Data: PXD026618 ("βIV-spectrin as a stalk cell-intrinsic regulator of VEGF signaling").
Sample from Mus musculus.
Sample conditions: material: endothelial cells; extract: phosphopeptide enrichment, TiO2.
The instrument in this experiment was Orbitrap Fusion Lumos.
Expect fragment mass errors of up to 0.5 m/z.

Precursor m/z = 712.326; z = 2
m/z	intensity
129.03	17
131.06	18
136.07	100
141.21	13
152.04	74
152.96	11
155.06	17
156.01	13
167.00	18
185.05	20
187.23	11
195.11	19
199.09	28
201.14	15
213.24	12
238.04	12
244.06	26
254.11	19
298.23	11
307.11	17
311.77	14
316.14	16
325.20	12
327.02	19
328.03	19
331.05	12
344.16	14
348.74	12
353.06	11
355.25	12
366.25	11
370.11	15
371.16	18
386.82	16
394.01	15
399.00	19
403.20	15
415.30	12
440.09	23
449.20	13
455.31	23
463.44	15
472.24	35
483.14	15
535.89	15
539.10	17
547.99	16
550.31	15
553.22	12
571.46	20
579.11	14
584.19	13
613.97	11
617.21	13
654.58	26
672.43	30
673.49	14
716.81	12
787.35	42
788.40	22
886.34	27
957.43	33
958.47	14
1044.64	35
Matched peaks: b2-98 (185.05); y2-18 (244.06); b5-98 (440.09); b4-18 (449.20); y4-17 (455.31); y4 (472.24); b6-98 (539.10); y5 or y11(2+) (571.46); y6 (672.43); y6 iso1 (673.49); y7 (787.35); y7 iso1 (788.40); y8 (886.34); y9 (957.43); y9 iso1 (958.47); y10 (1044.64)
Call: DS[Phospho]PSAVDTVPLSR
Match confidence: 98%
Modified residues: phosphorylation on S2
Calculated monoisotopic mass: 1422.6392 Da
Share of listed intensity explained: 31%
Cleavages seen: 6 of 12
Protein match: GDP-D-glucose phosphorylase 1 (Gdpgp1, Q3TLS3)
Species: Mus musculus
Residues whose order the peaks leave open: D1-P3, T8-V9, P10-R13